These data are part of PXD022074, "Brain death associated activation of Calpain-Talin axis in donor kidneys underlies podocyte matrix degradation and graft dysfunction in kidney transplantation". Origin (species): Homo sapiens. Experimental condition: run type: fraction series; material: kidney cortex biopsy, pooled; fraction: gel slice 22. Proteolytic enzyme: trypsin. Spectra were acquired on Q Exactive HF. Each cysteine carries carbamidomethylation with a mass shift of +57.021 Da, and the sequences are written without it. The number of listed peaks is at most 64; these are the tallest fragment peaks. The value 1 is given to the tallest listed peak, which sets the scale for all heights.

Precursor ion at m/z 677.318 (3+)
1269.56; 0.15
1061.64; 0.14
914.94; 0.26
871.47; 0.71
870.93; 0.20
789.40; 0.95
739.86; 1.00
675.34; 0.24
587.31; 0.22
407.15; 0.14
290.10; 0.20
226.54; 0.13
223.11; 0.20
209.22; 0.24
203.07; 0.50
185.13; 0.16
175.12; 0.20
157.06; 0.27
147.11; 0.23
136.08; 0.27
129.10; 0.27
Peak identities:
175.12  y1 +R
587.31  y4 +QHF
675.34  y10(2+)
739.86  y11(2+) +E
789.40  y12(2+) +V
870.93  y13(2+) +Y
203.07  b2 +SD
290.10  b3 +S
136.08  immonium Y
Interpretation: SDSYVELSQYRDQHFR
Confidence: 90%
Mods: none | Calculated mass: 2028.9290 Da | Bond coverage: 7 of 15 | From protein: Nuclear cap-binding protein subunit 2 (NCBP2, P52298) | Residues: 11-26 | Protein's organism: Homo sapiens